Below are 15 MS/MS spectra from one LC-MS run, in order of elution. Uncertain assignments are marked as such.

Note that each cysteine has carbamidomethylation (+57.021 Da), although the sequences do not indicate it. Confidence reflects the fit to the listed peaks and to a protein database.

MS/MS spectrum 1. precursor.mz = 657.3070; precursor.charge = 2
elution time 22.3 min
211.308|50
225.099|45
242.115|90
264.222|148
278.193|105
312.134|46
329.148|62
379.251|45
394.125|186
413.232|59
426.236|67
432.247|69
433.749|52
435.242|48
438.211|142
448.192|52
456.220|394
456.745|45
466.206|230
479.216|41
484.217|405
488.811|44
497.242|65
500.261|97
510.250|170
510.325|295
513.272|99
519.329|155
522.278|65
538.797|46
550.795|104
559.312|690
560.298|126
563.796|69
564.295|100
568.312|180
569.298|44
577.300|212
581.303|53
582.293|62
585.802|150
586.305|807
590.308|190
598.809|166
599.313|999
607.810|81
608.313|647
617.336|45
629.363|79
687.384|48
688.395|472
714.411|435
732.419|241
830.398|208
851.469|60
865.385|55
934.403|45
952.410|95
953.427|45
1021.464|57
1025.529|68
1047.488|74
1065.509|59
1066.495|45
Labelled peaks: {"608.313": "precursor-H3PO4^2+", "484.217": "b5", "456.220": "a5", "732.419": "y7-H3PO4", "466.206": "b5-H2O", "830.398": "y7", "264.222": "y2", "952.410": "b10-H3PO4", "242.115": "b3-H2O", "522.278": "y10-H3PO4^2+", "329.148": "b4-H2O", "1065.509": "b11-H3PO4", "865.385": "b9-H2O", "435.242": "y8-H3PO4^2+"}
Putative IDs:
  ATSSHPNSTS[Phospho]LK[Label:2H(4)] | low
  ATSSHPNS[Phospho]TSLK[Label:2H(4)] | very low
  ATSSHPNST[Phospho]SLK[Label:2H(4)] | very low
Positional isomers that this scan does not fully resolve.

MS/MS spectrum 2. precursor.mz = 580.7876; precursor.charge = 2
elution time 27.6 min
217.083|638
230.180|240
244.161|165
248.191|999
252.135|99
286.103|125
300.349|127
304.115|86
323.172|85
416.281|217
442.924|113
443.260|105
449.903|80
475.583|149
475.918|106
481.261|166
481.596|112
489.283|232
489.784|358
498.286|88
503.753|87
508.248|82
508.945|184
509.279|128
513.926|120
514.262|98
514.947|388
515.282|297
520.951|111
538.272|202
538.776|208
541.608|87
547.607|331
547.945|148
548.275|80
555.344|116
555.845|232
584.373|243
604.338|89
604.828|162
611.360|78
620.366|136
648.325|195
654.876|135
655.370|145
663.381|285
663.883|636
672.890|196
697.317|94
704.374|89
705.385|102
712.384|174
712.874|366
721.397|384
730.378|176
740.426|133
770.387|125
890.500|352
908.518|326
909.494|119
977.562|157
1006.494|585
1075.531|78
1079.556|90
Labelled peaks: {"248.191": "y2", "1006.494": "y10", "908.518": "y10-H3PO4", "584.373": "y6", "230.180": "y2-H2O", "416.281": "y4", "740.426": "y8-H3PO4", "252.135": "b3", "503.753": "y10^2+", "323.172": "b4"}
Putative IDs:
  GPPASS[Phospho]PAPAPK[Label:2H(4)] | low
  GPPAS[Phospho]SPAPAPK[Label:2H(4)] | low
Positional isomers that this scan does not fully resolve.

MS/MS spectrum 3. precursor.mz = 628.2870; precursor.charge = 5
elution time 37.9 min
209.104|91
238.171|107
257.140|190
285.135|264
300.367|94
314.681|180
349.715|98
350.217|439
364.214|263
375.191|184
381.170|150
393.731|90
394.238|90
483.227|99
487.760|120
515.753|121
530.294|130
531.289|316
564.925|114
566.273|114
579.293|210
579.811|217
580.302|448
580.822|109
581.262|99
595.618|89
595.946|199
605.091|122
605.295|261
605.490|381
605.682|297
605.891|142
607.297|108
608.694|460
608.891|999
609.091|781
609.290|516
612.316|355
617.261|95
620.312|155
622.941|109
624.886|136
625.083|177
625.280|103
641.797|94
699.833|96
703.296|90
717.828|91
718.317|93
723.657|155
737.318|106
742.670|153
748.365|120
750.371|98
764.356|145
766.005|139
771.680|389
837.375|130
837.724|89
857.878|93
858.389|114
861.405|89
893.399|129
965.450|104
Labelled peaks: {"608.891": "precursor-H3PO4^5+ iso1", "609.091": "precursor-H3PO4^5+ iso2", "609.290": "precursor-H3PO4^5+ iso3", "608.694": "precursor-H3PO4^5+", "612.316": "y6", "285.135": "b2", "364.214": "b6^2+", "257.140": "a2", "375.191": "y7^2+", "314.681": "b5^2+", "625.083": "precursor-NH3^5+ iso1", "381.170": "b3-H2O", "624.886": "precursor-NH3^5+", "893.399": "y16-H3PO4^2+", "238.171": "y2", "965.450": "y9", "625.280": "precursor-NH3^5+ iso2", "483.227": "y9^2+", "641.797": "y12-H3PO4^2+", "394.238": "FNK[Label:2H(4)] internal"}
Putative IDs:
  HFNK[Label:2H(4)]PVSGPSQAHDNHS[Phospho]FTTDHGESTSK[Label:2H(4)] | low
  HFNK[Label:2H(4)]PVS[Phospho]GPSQAHDNHSFTTDHGESTSK[Label:2H(4)] | very low
  HFNK[Label:2H(4)]PVSGPSQAHDNHSFT[Phospho]TDHGESTSK[Label:2H(4)] | very low
  HFNK[Label:2H(4)]PVSGPS[Phospho]QAHDNHSFTTDHGESTSK[Label:2H(4)] | very low
Positional isomers that this scan does not fully resolve.

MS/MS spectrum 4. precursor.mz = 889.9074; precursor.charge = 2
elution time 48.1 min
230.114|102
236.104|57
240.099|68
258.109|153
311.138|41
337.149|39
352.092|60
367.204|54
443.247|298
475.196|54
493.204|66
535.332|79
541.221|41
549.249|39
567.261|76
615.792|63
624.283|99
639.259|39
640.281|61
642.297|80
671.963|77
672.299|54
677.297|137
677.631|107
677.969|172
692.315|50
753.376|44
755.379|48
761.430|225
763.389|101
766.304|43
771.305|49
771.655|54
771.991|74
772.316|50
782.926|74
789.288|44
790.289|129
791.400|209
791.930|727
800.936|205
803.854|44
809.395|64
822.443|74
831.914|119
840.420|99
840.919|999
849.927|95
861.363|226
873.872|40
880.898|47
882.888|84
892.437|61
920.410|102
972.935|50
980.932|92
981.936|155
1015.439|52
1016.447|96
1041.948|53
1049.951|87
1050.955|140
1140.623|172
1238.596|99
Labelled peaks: {"840.919": "precursor-H3PO4^2+", "443.247": "b5-H3PO4", "761.430": "y7", "1140.623": "y12-H3PO4", "920.410": "b10-H3PO4", "1238.596": "y12", "535.332": "y5", "880.898": "precursor-H2O^2+", "541.221": "b5"}
Putative IDs:
  GR[Label:13C(6)]GPS[Phospho]PAAAS[Phospho]PEGSPLR[Label:13C(6)] | low

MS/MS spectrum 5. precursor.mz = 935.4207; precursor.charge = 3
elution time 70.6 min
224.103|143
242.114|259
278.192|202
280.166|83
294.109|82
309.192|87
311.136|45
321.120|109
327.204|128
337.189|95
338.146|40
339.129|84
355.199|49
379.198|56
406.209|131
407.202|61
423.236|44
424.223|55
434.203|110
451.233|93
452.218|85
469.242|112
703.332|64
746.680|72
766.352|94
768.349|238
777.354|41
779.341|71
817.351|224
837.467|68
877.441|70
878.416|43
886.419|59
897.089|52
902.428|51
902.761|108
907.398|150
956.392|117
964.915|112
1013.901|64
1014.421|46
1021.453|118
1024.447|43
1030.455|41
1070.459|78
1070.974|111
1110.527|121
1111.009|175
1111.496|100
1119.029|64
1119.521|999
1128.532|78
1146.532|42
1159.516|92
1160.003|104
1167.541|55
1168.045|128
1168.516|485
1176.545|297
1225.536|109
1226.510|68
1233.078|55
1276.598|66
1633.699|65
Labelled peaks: {"1119.521": "y19-H3PO4^2+", "1168.516": "y19^2+", "1176.545": "y20-H3PO4^2+", "242.114": "b3", "768.349": "y13-H3PO4^2+", "817.351": "y13^2+", "907.398": "y15-H3PO4^2+", "224.103": "b3-H2O", "327.204": "a4", "1021.453": "y17-H3PO4^2+", "956.392": "y15^2+", "964.915": "y16-H3PO4^2+", "469.242": "b5", "1070.974": "y18-H3PO4^2+", "1225.536": "y20^2+", "902.761": "precursor-H3PO4^3+", "1160.003": "y19-NH3^2+", "337.189": "b4-H2O", "766.352": "y6", "451.233": "b5-H2O", "1159.516": "y19-H2O^2+", "452.218": "b5-NH3", "1070.459": "y17^2+", "1276.598": "y22-H3PO4^2+", "1633.699": "y13", "703.332": "PVLDYD internal", "1013.901": "y16^2+", "1233.078": "y21-H3PO4^2+", "355.199": "b4"}
Putative IDs:
  GPSLNPVLDYDHGSR[Label:13C(6)]S[Phospho]QESGYYDR[Label:13C(6)] | low
  GPSLNPVLDYDHGS[Phospho]R[Label:13C(6)]SQESGYYDR[Label:13C(6)] | very low
Positional isomers that this scan does not fully resolve.

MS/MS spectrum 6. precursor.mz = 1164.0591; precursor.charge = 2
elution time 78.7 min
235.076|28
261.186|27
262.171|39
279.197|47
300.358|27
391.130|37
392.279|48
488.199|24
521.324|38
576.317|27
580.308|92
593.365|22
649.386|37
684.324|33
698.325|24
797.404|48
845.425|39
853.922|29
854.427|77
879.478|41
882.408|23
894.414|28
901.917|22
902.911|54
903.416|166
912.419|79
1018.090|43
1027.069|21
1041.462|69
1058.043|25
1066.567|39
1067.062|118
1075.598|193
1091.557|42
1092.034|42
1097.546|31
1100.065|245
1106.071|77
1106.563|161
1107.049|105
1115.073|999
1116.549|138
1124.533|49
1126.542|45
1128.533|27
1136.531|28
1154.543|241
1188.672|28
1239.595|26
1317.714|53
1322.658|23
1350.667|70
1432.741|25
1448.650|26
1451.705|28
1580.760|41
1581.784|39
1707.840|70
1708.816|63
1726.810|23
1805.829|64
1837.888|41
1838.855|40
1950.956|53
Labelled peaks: {"1115.073": "precursor-H3PO4^2+", "1154.543": "b10-H3PO4", "1075.598": "y9", "912.419": "b8-H3PO4", "1350.667": "b12-H3PO4", "1041.462": "b9-H3PO4", "1708.816": "b15-H3PO4", "1317.714": "y11", "1950.956": "b17-H3PO4", "392.279": "y3", "797.404": "b7-H3PO4", "279.197": "y2", "879.478": "y7", "1837.888": "b16-H3PO4", "1580.760": "b14-H3PO4", "262.171": "y2-NH3", "521.324": "y4", "649.386": "y5", "684.324": "PVTEQE internal", "1188.672": "y10", "1451.705": "b13-H3PO4", "261.186": "y2-H2O", "1448.650": "b12", "1432.741": "y12", "488.199": "TEQE internal", "698.325": "b6-H3PO4"}
Putative IDs:
  S[Phospho]SR[Label:13C(6)]SYEVDELPVTEQELQK[Label:2H(4)] | low
  SSR[Label:13C(6)]S[Phospho]YEVDELPVTEQELQK[Label:2H(4)] | very low
  SS[Phospho]R[Label:13C(6)]SYEVDELPVTEQELQK[Label:2H(4)] | very low
Positional isomers that this scan does not fully resolve.

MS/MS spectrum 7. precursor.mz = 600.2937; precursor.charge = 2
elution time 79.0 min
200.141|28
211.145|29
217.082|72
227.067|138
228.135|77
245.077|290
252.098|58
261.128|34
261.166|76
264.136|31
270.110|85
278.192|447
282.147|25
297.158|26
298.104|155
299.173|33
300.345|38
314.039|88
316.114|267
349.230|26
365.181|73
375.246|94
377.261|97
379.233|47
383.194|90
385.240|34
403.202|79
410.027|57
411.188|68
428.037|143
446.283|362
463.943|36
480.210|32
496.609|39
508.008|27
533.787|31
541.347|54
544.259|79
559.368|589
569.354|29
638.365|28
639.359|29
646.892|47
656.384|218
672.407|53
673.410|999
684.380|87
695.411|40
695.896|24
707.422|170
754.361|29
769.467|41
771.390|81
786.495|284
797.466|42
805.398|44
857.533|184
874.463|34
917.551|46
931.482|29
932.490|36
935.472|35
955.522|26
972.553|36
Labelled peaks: {"673.410": "y6-H3PO4", "559.368": "y5-H3PO4", "278.192": "y2", "446.283": "y4-H3PO4", "245.077": "b2", "786.495": "y7-H3PO4", "316.114": "b3", "857.533": "y8-H3PO4", "298.104": "b3-H2O", "227.067": "b2-H2O", "377.261": "y3", "771.390": "y6", "544.259": "y4", "228.135": "LN internal", "261.166": "y2-NH3", "217.082": "a2", "411.188": "b4-H2O", "972.553": "y9-H3PO4", "299.173": "ALN internal", "754.361": "y6-NH3", "200.141": "LN-CO internal"}
Putative IDs:
  EDALNLS[Phospho]VPR[Label:13C(6)] | very high
Theoretical neutral mass: 1198.5690 Da; Intensity explained: 65%; Order not shown by the fragments: E1-D2, N5-L6, P9-R10

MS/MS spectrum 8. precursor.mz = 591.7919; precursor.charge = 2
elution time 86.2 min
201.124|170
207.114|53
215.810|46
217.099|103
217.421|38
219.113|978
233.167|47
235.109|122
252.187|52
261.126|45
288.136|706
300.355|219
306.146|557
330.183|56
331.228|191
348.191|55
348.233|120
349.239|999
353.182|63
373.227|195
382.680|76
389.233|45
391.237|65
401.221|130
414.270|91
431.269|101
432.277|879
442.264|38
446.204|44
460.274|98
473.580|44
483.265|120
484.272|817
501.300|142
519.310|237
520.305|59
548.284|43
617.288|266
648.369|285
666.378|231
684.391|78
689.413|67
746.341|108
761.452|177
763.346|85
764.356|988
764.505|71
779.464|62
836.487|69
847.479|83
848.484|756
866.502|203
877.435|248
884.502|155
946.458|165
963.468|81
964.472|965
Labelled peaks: {"349.239": "y3", "764.356": "y6", "219.113": "b2", "964.472": "y8", "432.277": "y4-H3PO4", "288.136": "b3-H2O", "306.146": "b3", "617.288": "y5", "877.435": "y7", "519.310": "y5-H3PO4", "666.378": "y6-H3PO4", "866.502": "y8-H3PO4", "331.228": "y3-H2O", "201.124": "SI internal", "946.458": "y8-H2O", "401.221": "b4-H2O", "235.109": "FS internal", "746.341": "y6-H2O", "217.099": "FS-H2O internal", "382.680": "y6^2+", "779.464": "y7-H3PO4", "330.183": "FSI-H2O internal", "348.191": "FSI internal", "207.114": "FS-CO internal", "252.187": "y2", "548.284": "b5-H2O"}
Putative IDs:
  AFSIFST[Phospho]PTK[Label:2H(4)] | high
  AFSIFS[Phospho]TPTK[Label:2H(4)] | very low
Positional isomers that this scan does not fully resolve.
Theoretical neutral mass: 1181.5671 Da; Intensity explained: 67%; Order not shown by the fragments: A1-F2, S6-T7, T9-K10

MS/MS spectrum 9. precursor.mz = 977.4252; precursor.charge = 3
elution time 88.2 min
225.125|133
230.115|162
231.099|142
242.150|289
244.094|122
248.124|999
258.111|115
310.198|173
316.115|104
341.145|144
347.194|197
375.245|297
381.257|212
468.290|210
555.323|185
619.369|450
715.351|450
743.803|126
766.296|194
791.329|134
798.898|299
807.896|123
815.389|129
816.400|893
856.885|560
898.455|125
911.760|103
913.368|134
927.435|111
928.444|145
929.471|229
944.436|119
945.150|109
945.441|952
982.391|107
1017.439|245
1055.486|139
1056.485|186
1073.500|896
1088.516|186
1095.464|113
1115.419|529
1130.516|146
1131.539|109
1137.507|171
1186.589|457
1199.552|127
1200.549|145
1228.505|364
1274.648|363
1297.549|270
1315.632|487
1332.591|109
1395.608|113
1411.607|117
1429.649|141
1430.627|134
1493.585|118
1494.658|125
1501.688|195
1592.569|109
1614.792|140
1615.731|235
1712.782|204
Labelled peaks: {"945.441": "y8", "1073.500": "y9", "816.400": "y7", "1115.419": "b9", "1315.632": "y11", "1186.589": "y10", "715.351": "y6", "1228.505": "b10", "242.150": "LQ internal", "1017.439": "b9-H3PO4", "1615.731": "y14", "381.257": "y3", "468.290": "y4", "1501.688": "y13", "766.296": "b6", "1056.485": "y9-NH3", "555.323": "y5", "310.198": "b2", "230.115": "QE-CO internal", "1130.516": "b10-H3PO4", "231.099": "ET internal", "1055.486": "y9-H2O", "913.368": "b7", "815.389": "b7-H3PO4", "743.803": "b13^2+", "944.436": "b17-H3PO4^2+", "258.111": "QE internal", "927.435": "y8-H2O", "982.391": "b8-H2O", "316.115": "GEE internal"}
Putative IDs:
  R[Label:13C(6)]FS[Phospho]SSDFSDLSNGEELQETCSSSLR[Label:13C(6)] | low
  R[Label:13C(6)]FSS[Phospho]SDFSDLSNGEELQETCSSSLR[Label:13C(6)] | very low
  R[Label:13C(6)]FSSS[Phospho]DFSDLSNGEELQETCSSSLR[Label:13C(6)] | very low
Positional isomers that this scan does not fully resolve.

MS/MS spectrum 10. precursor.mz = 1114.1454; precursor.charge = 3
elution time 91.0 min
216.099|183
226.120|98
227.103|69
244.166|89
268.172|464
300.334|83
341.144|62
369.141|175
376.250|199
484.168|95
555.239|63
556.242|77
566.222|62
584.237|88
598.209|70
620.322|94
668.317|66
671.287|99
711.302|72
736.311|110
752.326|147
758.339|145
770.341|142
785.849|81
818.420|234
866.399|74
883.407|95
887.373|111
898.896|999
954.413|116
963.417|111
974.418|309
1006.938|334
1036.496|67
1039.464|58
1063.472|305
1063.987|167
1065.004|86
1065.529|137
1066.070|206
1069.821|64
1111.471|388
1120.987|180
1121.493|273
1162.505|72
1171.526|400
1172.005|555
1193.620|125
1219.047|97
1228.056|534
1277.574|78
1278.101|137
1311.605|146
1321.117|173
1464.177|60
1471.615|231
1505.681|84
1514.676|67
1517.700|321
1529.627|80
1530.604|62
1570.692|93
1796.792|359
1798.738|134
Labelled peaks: {"898.896": "y17^2+", "1228.056": "y23^2+", "268.172": "y2", "1171.526": "y22^2+", "1111.471": "y11", "1796.792": "y17", "1006.938": "y19^2+", "974.418": "y10", "1063.472": "y20^2+", "1121.493": "y21^2+ iso1", "1471.615": "y14", "216.099": "b2", "1120.987": "y21^2+", "1321.117": "y25^2+", "1311.605": "y13", "758.339": "y8", "954.413": "y18-H2O^2+", "963.417": "y18^2+", "887.373": "y9", "736.311": "y14^2+", "1219.047": "y23-H2O^2+", "1570.692": "y15", "785.849": "y15^2+", "1277.574": "y24^2+", "556.242": "y11^2+", "1162.505": "y22-H2O^2+", "227.103": "y4-NH3^2+"}
Putative IDs:
  NTTS[Phospho]SESVLTDLSEPEVCSIHSESSGGSDSR[Label:13C(6)] | low
  NTT[Phospho]SSESVLTDLSEPEVCSIHSESSGGSDSR[Label:13C(6)] | very low
  NTTSS[Phospho]ESVLTDLSEPEVCSIHSESSGGSDSR[Label:13C(6)] | very low
Positional isomers that this scan does not fully resolve.

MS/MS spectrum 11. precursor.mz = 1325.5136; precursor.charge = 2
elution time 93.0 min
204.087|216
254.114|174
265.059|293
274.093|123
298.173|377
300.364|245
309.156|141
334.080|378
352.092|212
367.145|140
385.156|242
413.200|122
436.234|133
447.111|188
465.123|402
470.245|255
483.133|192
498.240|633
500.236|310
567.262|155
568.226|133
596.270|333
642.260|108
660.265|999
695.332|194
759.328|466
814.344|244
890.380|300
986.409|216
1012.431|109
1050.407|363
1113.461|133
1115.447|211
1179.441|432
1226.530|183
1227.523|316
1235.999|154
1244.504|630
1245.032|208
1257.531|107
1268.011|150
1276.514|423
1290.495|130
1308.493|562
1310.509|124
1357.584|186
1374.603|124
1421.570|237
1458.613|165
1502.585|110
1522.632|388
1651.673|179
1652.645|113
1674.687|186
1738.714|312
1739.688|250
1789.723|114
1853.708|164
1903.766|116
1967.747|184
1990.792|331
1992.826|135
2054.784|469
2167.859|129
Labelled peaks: {"660.265": "y5", "498.240": "b5-H3PO4", "1308.493": "y10", "2054.784": "y17", "759.328": "y6", "1179.441": "y9", "1276.514": "precursor-H3PO4^2+", "465.123": "b4-H2O", "1522.632": "y12", "334.080": "b3-H2O", "298.173": "y2", "1050.407": "y8", "596.270": "y5-CH4SO", "1990.792": "y17-CH4SO", "1738.714": "y14", "500.236": "y4", "890.380": "y7", "265.059": "b2", "814.344": "b8-H3PO4", "385.156": "b4-H3PO4", "1421.570": "y11", "986.409": "y8-CH4SO", "352.092": "b3", "1115.447": "y9-CH4SO", "695.332": "y6-CH4SO", "483.133": "b4", "1357.584": "y11-CH4SO", "1967.747": "y16", "1651.673": "y13", "254.114": "b3-H3PO4", "1853.708": "y15", "436.234": "y4-CH4SO", "1290.495": "y10-H2O", "2167.859": "y18", "413.200": "y3", "1903.766": "y16-CH4SO", "1789.723": "y15-CH4SO", "642.260": "y5-H2O"}
Putative IDs:
  S[Phospho]PSMISNDSETLEECMVCSDM[Oxidation]K[Label:2H(4)] | high
Theoretical neutral mass: 2648.9964 Da; Intensity explained: 70%; Order not shown by the fragments: S1-P2, M21-K22

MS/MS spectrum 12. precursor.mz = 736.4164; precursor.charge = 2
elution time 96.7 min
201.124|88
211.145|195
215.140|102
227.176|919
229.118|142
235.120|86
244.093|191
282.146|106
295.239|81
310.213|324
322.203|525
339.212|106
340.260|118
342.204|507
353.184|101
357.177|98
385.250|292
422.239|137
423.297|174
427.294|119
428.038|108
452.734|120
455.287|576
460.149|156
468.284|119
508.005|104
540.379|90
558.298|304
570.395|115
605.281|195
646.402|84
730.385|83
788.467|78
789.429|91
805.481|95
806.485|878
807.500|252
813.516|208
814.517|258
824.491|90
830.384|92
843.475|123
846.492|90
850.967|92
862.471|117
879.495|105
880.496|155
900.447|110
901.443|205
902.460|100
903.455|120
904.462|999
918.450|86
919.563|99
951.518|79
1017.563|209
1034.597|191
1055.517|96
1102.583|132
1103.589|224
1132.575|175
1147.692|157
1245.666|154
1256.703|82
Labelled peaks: {"904.462": "y7", "227.176": "b2", "806.485": "y7-H3PO4", "455.287": "b4", "342.204": "LLD internal", "385.250": "y3", "211.145": "IP internal", "1034.597": "y9-H3PO4", "1132.575": "y9", "1245.666": "y10", "229.118": "LD internal", "452.734": "y7^2+", "468.284": "y4-H3PO4", "427.294": "a4", "340.260": "b3", "919.563": "y8-H3PO4", "201.124": "LD-CO internal", "235.120": "PH internal"}
Putative IDs:
  LLLDIPLQT[Phospho]PHK[Label:2H(4)] | very high
Theoretical neutral mass: 1470.8149 Da; Intensity explained: 47%; Order not shown by the fragments: P6-T9, P10-K12

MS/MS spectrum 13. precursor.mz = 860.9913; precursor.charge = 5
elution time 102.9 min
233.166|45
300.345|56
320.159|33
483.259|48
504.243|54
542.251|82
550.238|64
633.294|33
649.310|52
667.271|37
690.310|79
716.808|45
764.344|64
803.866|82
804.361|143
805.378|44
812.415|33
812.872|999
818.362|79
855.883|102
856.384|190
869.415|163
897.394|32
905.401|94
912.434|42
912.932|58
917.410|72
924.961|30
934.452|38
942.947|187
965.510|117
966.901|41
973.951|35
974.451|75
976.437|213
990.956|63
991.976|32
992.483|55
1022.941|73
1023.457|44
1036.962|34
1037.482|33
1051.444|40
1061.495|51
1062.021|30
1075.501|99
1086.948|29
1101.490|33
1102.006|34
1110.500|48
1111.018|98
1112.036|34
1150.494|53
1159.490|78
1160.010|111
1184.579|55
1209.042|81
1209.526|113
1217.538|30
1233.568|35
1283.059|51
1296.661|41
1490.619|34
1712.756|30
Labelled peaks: {"812.872": "y16^2+", "976.437": "y10", "942.947": "y18^2+", "869.415": "y17^2+", "804.361": "y16-NH3^2+", "1075.501": "y11", "905.401": "y9", "803.866": "y16-H2O^2+", "542.251": "y16^3+", "690.310": "y6", "818.362": "y8", "1159.490": "b21^2+", "974.451": "b18-H3PO4^2+ iso1", "1022.941": "b18^2+", "917.410": "b17-H3PO4^2+", "764.344": "y15^2+", "550.238": "PNSNH internal", "992.483": "y19^2+", "504.243": "y4", "1150.494": "b21-H2O^2+", "649.310": "PNSNHV internal", "1110.500": "b21-H3PO4^2+", "1233.568": "b23-H3PO4^2+", "973.951": "b18-H3PO4^2+", "633.294": "y5", "897.394": "b8", "1217.538": "b12-H3PO4"}
Putative IDs:
  AVS[Phospho]PPHLDGPPS[Phospho]PRS[Phospho]PVIGSEVFLPNSNHVASGAGEAEER | moderate

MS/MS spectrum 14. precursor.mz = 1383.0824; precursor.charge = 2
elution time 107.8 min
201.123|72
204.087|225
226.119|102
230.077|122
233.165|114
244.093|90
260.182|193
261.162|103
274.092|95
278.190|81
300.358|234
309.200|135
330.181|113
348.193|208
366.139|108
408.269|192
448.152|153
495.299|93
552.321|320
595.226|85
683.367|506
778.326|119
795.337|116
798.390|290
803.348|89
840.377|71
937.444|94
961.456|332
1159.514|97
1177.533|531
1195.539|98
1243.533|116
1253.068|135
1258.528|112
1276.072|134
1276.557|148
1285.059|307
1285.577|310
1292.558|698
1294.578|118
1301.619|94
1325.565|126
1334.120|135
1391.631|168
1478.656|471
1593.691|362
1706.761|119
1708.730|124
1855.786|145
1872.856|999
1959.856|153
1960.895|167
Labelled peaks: {"1872.856": "y17-H3PO4", "1292.558": "y11", "1177.533": "y10", "683.367": "y6", "1478.656": "y13", "1593.691": "y14", "961.456": "y8", "552.321": "y5", "798.390": "y7", "348.193": "b3", "408.269": "y3", "1391.631": "y12", "448.152": "SMND internal", "1959.856": "y18-H3PO4", "1276.557": "b12-H3PO4", "1855.786": "y16-H2O", "309.200": "y2", "230.077": "ND internal", "1706.761": "y15", "795.337": "b7", "233.165": "a2", "330.181": "b3-H2O", "261.162": "b2", "1159.514": "y10-H2O", "495.299": "y4"}
Putative IDs:
  IFSMNDSPS[Phospho]LDSVDSEYDMGSVQR[Label:13C(6)] | high
Theoretical neutral mass: 2764.1341 Da; Intensity explained: 65%; Order not shown by the fragments: I1-F2, M4-S7, P8-S9, S15-E16, Q23-R24

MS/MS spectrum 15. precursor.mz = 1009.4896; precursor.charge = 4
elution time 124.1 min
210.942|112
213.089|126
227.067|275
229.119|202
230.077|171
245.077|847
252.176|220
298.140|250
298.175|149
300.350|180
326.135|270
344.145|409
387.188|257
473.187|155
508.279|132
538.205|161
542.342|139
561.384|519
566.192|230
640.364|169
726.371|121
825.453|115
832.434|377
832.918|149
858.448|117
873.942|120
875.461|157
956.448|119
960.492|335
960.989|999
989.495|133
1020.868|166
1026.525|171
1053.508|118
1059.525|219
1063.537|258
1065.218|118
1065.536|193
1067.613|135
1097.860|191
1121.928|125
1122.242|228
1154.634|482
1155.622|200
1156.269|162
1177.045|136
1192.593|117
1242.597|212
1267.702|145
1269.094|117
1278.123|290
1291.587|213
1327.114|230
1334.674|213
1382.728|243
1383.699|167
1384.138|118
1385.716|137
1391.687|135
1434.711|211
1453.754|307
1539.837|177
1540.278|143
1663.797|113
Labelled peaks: {"245.077": "b2", "561.384": "y5", "344.145": "b3", "832.434": "y14^2+", "1453.754": "b14", "1278.123": "y23-H3PO4^2+", "227.067": "b2-H2O", "326.135": "b3-H2O", "387.188": "VETG internal", "1382.728": "b13", "1327.114": "y23^2+", "252.176": "y2", "1059.525": "y28^3+", "1291.587": "y22^2+", "1334.674": "y24-H3PO4^2+", "1242.597": "y22-H3PO4^2+", "1434.711": "y12-NH3", "229.119": "VE internal", "1097.860": "y29^3+", "875.461": "y7", "473.187": "b4", "298.175": "PLS internal", "1540.278": "y27^2+", "989.495": "y26^3+", "213.089": "DP internal", "726.371": "y12^2+", "873.942": "y15-H3PO4^2+"}
Putative IDs:
  EDVETGLDPLSLLATECTGGK[Label:2H(4)]T[Phospho]PDSEDK[Label:2H(4)]LFS[Phospho]PVIAR[Label:13C(6)] | high
Theoretical neutral mass: 4033.9067 Da; Intensity explained: 49%; Order not shown by the fragments: E1-D2, T5-L7, S11-L13, T15-T22, P23-D24, S25-L29, F30-S31, P32-I34, A35-R36

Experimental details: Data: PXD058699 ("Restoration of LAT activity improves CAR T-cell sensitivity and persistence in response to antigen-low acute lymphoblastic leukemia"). Sampled organism(s): Homo sapiens. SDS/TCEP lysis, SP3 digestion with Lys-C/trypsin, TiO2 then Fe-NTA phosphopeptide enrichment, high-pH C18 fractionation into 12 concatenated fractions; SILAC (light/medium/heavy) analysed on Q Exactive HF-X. Recorded for this sample: strain: Jurkat (CD22BBz CAR clone) co-incubated with NALM6; material: cells; time: 15 min co-incubation; extract: phosphopeptides (TiO2 and Fe-NTA enrichment); fraction: high pH fraction 11. The digestion used trypsin. Run on Q Exactive HF-X, fragmented with HCD.